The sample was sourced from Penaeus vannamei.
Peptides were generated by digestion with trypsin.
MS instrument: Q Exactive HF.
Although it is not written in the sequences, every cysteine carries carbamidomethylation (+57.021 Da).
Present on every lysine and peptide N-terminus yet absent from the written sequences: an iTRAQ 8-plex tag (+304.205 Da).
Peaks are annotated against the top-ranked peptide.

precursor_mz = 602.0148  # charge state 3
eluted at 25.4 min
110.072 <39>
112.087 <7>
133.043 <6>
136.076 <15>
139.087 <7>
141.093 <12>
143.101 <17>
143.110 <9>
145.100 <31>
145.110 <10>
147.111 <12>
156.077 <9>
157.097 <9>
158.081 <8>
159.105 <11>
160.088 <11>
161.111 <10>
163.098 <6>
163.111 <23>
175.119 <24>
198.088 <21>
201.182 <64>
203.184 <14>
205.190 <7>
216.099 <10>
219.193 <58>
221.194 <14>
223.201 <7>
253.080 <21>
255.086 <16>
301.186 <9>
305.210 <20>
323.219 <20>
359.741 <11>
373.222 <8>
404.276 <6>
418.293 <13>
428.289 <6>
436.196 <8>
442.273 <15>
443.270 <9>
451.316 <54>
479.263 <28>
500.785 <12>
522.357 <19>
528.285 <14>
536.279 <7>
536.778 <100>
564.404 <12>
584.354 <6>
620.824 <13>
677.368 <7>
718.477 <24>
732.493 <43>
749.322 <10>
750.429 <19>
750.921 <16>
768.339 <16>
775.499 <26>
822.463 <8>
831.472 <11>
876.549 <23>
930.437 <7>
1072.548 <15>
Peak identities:
- y1, 451.316
- y2, 564.404
- y4, 732.493
- b1, 442.273
- b3++, 373.222
- b5++, 479.263
- b6, 1072.548
- b6++, 536.778
- b8++, 620.824
- b9++, 677.368
- Imm-H, 110.072
- Imm-R-NH3, 112.087
Sequence: HFRPDDPAIK (0.99)
Mods: only the fixed ones | Precursor mass error: -1.5 ppm | Matched intensity: 30% | Source protein: dynamin GTPase (C7M84_007101, A0A3R7MEP2) | Protein's organism: Penaeus vannamei | Precursor neutral mass: 1803.023 Da